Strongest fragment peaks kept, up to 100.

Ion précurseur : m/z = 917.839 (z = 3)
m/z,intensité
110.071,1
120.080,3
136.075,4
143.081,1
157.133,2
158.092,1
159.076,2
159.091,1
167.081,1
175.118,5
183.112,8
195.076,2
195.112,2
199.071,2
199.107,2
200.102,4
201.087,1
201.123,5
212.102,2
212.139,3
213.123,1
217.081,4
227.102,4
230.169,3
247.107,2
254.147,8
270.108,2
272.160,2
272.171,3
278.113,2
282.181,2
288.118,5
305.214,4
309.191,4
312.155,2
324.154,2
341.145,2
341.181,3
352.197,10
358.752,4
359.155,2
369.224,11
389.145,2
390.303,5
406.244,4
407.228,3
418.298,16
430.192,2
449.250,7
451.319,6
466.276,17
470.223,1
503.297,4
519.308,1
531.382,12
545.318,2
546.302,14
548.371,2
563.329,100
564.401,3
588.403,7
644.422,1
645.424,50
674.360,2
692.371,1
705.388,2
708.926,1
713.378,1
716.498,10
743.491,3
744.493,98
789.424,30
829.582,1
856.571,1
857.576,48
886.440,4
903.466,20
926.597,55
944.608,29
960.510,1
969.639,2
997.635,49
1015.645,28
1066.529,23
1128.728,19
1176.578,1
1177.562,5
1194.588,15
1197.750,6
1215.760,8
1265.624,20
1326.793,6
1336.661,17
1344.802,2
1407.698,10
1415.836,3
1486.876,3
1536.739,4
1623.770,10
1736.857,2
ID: (+304.21)-ILGGVISAISEAAAQYNPEPPPPR
Estimated confidence: 0.99
Molecular formula: C118[13C]7H200N30[15N]2O37 | Monoisotopic mass: 2750.4928 Da | Bond coverage: 23 of 23 | Source protein: Calpain small subunit 1 (Capns1, O88456) | Location: 61-84 | Species: Mus musculus | Observed mass: 2750.495 Da | Residues whose order the peaks leave open: none
Assignments: y5+ = 563.329, b5+ = 744.493, b7-H2O+ = 926.597, b4+ = 645.424, b8-H2O+ = 997.635, b6+ = 857.576, y7+ = 789.424, b7+ = 944.608, b8+ = 1015.645, y9+ = 1066.529, y11+ = 1265.624, y8+ = 903.466, b9+ = 1128.728, y12+ = 1336.661, y4+ = 466.276, b1+ = 418.298, y10+ = 1194.588, y5-NH3+ = 546.302, b2+ = 531.382, y3+ = 369.224, y15+ = 1623.770, y13+ = 1407.698, y3-NH3+ = 352.197, a5+ = 716.498, int(IS-H2O) = 183.112, int(ISA-H2O) = 254.147, b10+ = 1215.760, y4-NH3+ = 449.250, b3+ = 588.403, b11-H2O+ = 1326.793, b10-H2O+ = 1197.750, y10-NH3+ = 1177.562, y1+ = 175.118, int(SEA) = 288.118, a1+ = 390.303, int(IS) = 201.123, int(SE) = 217.081, y8-NH3+ = 886.440, Imm-Y = 136.075, int(PE) = 227.102, y14+ = 1536.739, tag ion = 305.214, int(AQ) = 200.102, b12+ = 1415.836, y2+ = 272.171, b13+ = 1486.876, int(NPE) = 341.145, int(SEAA) = 359.155, b11+ = 1344.802, int(ISA) = 272.160, int(PEP) = 324.154, int(NP) = 212.102, y16+ = 1736.857, int(PP) = 195.112, int(SA) = 159.076, y6-H2O+ = 674.360, int(YN) = 278.113, int(SEA-H2O) = 270.108, int(PE-CO) = 199.107, int(SE-H2O) = 199.071, a6+ = 829.582, y6+ = 692.371, int(AA) = 143.081, y10-H2O+ = 1176.578, int(EA) = 201.087, y1-NH3+ = 158.092

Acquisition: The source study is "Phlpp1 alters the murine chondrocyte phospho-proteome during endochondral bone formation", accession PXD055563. Material from Mus musculus was analysed. Recorded for this sample: material: chondrocytes; extract: total protein (unenriched); fraction: 02. The digestion used trypsin. Which instrument? Orbitrap Fusion Lumos.